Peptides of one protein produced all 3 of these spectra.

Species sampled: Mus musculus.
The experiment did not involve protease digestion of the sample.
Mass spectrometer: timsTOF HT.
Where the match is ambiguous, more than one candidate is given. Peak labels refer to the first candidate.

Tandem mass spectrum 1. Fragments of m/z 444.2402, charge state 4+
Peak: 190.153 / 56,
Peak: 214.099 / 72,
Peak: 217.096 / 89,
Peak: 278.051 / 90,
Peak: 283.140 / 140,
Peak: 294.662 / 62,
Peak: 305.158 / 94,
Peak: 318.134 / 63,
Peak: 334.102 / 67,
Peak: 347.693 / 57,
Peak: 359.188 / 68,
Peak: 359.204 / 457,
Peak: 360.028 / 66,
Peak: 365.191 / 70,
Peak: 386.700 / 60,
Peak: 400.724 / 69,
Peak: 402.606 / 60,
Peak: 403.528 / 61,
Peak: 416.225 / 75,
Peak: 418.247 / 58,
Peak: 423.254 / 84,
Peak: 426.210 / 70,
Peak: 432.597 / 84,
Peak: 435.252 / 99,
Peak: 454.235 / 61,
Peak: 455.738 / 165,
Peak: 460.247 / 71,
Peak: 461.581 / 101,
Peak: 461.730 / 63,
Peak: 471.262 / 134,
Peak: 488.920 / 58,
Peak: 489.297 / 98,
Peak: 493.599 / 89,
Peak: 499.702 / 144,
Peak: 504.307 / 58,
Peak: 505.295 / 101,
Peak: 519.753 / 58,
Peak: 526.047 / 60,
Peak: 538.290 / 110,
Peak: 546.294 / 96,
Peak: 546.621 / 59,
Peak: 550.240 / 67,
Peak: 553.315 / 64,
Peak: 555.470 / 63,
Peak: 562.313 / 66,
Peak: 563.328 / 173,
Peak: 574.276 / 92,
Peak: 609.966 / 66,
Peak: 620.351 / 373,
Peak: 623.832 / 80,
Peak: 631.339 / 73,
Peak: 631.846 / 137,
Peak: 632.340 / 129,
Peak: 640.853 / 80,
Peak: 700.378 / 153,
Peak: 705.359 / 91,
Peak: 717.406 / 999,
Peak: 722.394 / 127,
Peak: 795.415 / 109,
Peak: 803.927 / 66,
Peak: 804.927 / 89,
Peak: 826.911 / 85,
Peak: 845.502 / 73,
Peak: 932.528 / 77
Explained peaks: 563.328 -> y4, 620.351 -> y5 +G, 717.406 -> y6 +P, 359.204 -> y6²⁺, 845.502 -> y7 +K, 423.254 -> y7²⁺, 932.528 -> y8 +S, 631.846 -> y11²⁺ +SDK, 700.378 -> y12²⁺ +H, 418.247 -> y3-NH3, 546.294 -> y4-NH3, 804.927 -> y14-H2O²⁺, 283.140 -> internal PGQ, 365.191 -> internal NLH
Call: FNLHSDKSKPGQFIR - secure, 99%

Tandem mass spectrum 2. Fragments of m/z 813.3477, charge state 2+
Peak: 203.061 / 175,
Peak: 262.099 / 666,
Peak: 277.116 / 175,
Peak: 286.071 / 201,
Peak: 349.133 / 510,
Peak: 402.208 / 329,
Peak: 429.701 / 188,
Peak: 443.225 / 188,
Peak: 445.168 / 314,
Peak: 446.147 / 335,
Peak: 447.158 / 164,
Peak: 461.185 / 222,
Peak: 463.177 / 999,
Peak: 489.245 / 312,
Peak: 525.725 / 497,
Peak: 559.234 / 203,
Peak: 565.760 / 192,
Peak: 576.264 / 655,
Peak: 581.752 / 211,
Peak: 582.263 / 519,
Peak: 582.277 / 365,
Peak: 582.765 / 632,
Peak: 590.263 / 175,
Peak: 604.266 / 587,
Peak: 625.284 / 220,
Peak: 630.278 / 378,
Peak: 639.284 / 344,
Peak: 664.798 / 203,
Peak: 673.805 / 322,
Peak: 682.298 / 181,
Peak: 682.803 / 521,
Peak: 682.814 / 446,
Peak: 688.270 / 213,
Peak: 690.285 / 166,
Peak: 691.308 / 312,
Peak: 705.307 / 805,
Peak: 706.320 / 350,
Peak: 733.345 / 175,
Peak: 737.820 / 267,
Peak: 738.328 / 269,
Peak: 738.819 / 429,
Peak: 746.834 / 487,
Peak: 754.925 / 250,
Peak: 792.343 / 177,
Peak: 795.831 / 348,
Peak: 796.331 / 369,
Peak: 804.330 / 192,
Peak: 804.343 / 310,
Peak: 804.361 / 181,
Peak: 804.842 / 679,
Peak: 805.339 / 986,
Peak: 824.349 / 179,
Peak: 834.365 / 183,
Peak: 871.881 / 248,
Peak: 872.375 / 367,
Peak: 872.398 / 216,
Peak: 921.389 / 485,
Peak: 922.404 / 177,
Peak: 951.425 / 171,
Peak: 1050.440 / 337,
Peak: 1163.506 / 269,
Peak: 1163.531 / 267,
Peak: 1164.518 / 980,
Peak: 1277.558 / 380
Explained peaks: 262.099 -> y2 +QD, 349.133 -> y3 +S, 463.177 -> y4 +N, 576.264 -> y5 +L, 402.208 -> b4, 489.245 -> b5 +S, 604.266 -> b6 +D, 705.307 -> b7 +T, 792.343 -> b8 +S, 921.389 -> b9 +E, 1050.440 -> b10 +E, 525.725 -> b10²⁺, 1163.506 -> b11 +L, 582.263 -> b11²⁺, 1277.558 -> b12 +N, 639.284 -> b12²⁺, 682.803 -> b13²⁺ +S, 746.834 -> b14²⁺ +Q, 445.168 -> y4-H2O, 446.147 -> y4-NH3, 559.234 -> y5-NH3, 688.270 -> y6-NH3, 630.278 -> b12-H2O²⁺, 673.805 -> b13-H2O²⁺, 737.820 -> b14-H2O²⁺, 738.328 -> b14-NH3²⁺, 804.343 -> parent-H2O²⁺, 804.842 -> parent-NH3²⁺, 443.225 -> internal LNSQ, 582.765 -> b11²⁺ 13C, 805.339 -> parent-NH3²⁺ 13C
Call: RSASSDTSEELNSQD - secure, 99%

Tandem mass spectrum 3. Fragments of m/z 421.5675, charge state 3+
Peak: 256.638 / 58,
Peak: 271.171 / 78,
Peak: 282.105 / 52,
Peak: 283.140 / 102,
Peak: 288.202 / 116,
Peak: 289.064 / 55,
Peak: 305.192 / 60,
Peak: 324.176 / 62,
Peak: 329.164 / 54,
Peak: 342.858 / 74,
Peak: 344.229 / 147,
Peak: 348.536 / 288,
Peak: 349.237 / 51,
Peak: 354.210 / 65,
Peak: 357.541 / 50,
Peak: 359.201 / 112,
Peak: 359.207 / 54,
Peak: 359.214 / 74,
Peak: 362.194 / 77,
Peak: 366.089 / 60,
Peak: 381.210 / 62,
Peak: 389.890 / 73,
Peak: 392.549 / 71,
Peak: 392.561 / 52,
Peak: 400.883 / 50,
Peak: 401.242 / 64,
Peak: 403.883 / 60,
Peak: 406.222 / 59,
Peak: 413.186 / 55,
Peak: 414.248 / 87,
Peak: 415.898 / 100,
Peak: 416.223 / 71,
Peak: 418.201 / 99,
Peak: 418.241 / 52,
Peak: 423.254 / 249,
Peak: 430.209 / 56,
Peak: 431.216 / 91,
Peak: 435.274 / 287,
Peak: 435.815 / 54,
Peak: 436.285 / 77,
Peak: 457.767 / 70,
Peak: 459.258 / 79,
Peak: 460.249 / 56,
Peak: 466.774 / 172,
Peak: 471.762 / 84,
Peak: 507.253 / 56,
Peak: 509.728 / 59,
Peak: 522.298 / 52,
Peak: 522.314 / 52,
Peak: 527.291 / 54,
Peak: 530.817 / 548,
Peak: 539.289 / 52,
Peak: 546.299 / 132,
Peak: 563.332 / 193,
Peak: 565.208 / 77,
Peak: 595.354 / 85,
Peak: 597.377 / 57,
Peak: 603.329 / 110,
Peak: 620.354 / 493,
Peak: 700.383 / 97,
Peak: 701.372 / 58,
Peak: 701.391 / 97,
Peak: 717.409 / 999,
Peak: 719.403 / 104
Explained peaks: 288.202 -> y2 +IR, 435.274 -> y3 +F, 563.332 -> y4 +Q, 620.354 -> y5 +G, 717.409 -> y6 +P, 359.207 -> y6²⁺, 423.254 -> y7²⁺ +K, 466.774 -> y8²⁺ +S, 530.817 -> y9²⁺ +K, 392.561 -> y10³⁺ +D, 418.201 -> b4, 418.241 -> y3-NH3, 546.299 -> y4-NH3, 603.329 -> y5-NH3, 700.383 -> y6-NH3, 457.767 -> y8-H2O²⁺, 522.298 -> y9-NH3²⁺, 415.898 -> parent-NH3³⁺, 283.140 -> internal PGQ, 344.229 -> internal KSK, 430.209 -> internal PGQF, 459.258 -> internal DKSK
Call: SDKSKPGQFIR - secure, 99%

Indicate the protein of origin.
Na(+)/H(+) exchange regulatory cofactor NHE-RF1 (Nherf1, P70441).

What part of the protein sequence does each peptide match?
FNLHSDKSKPGQFIR (161-175), SDKSKPGQFIR (165-175), RSASSDTSEELNSQD (282-296).

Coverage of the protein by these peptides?
Residue count: 30 covered of 355 total (8%).